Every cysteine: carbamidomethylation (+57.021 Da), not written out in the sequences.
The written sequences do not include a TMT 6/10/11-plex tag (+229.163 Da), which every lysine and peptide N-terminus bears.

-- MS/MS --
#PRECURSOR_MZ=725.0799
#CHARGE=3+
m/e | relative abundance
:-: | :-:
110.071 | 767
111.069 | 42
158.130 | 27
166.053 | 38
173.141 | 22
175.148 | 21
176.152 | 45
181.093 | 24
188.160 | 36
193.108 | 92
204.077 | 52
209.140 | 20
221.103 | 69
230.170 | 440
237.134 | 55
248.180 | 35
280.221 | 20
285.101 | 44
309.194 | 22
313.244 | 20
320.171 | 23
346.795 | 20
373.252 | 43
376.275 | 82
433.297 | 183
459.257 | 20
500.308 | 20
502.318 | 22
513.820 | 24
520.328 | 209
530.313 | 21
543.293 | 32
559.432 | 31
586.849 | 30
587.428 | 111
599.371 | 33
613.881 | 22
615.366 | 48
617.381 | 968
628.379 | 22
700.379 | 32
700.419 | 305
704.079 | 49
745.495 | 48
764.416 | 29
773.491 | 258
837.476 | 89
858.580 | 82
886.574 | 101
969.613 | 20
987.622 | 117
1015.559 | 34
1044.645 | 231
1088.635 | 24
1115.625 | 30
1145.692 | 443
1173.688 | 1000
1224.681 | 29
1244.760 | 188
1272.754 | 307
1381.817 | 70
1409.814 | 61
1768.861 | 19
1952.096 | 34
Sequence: KGEITGEVHM(+15.99)PSGK (confidence 0.99)
Modified residues: oxidation on M10; Calculated mass: 2172.2181 Da; Cleavages seen: 12 of 13; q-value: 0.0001; Protein match: Filamin-B (FLNB, O75369); Residues: 1757-1770; Taxon: Homo sapiens; Precursor neutral mass: 2172.218 Da; Residues whose order the peaks leave open: G2-E3
Explained peaks: 376.275 -> y1+ +K | 433.297 -> y2+ +G | 520.328 -> y3+ +S | 617.381 -> y4+ +P | 309.194 -> y4++ | 764.416 -> y5+ +M(+15.99) | 587.428 -> b1+ +K | 773.491 -> b3+ +GE | 886.574 -> b4+ +I | 987.622 -> b5+ +T | 1044.645 -> b6+ +G | 1173.688 -> b7+ +E | 1272.754 -> b8+ +V | 1409.814 -> b9+ +H | 502.318 -> y3-H2O+ | 599.371 -> y4-H2O+ | 700.419 -> y5-CH4SO+ | 837.476 -> y6-CH4SO+ | 969.613 -> b5-H2O+ | 513.820 -> b6-H2O++ | 559.432 -> a1+ | 745.495 -> a3+ | 858.580 -> a4+ | 1145.692 -> a7+ | 1244.760 -> a8+ | 1381.817 -> a9+ | 209.140 -> internal VH-CO | 237.134 -> internal VH | 285.101 -> internal HM(+15.99) | 110.071 -> imm H | 230.170 -> cleaved tag

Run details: Organism of origin: Homo sapiens. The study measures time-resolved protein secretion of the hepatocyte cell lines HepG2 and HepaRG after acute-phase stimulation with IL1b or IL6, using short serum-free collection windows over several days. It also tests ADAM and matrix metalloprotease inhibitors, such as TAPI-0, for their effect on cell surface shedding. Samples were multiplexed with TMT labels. Protease used: trypsin. What were the spectra measured on? Q Exactive.